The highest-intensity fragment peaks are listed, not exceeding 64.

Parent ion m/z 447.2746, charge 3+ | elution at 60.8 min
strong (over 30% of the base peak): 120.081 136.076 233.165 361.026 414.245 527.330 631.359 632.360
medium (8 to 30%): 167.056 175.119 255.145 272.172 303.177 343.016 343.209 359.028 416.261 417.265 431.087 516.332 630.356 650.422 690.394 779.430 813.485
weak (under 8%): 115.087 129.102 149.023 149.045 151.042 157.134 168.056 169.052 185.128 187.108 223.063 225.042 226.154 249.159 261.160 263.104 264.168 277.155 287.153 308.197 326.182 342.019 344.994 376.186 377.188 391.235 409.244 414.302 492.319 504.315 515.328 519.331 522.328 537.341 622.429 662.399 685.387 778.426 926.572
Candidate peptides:
1) KPPLTLYLAAPR [firm, 99%]
Mods: none; Formula: C64H106N16O15; Error: -0.3 ppm; Explained intensity: 37%; Cleavages seen: 8 of 11; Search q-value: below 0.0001; Protein match: 4-hydroxy-3-methylbut-2-enyl diphosphate reductase (ispH, A1B842); Location: 4-15; Precursor neutral mass: 1338.802 Da; Order not fixed by the main ion series: K1-P2, P3-T5
Explained peaks: y1 = 175.119, y2 = 272.172, y3 = 343.209, y4 = 414.245, y5 = 527.330, y5++ = 264.168, y6 = 690.394, b2 = 226.154, b5 = 537.341, b6 = 650.422, b7 = 813.485, b8 = 926.572, y2-NH3 = 255.145, y3-NH3 = 326.182, b5-H2O = 519.331, a6 = 622.429, PPL internal = 308.197, PPLT internal = 409.244, PPLTL internal = 522.328, PPLTLY internal = 685.387, imm(Y) = 136.076
Looks chimeric with: LFDVLGAR, 2+, precursor 445.76. Ions: b2 = 261.160, y3 = 303.177, b3 = 376.186, y4 = 416.261, y5 = 515.328, y6 = 630.356

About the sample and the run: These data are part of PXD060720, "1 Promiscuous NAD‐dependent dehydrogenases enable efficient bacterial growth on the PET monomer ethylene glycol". The analysed material came from Paracoccus denitrificans SD1. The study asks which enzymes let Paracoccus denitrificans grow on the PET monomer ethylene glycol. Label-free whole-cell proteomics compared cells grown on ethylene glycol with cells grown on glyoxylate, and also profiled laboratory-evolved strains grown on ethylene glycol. The digestion used trypsin. Fragmentation by HCD; spectra measured on Orbitrap Exploris 480.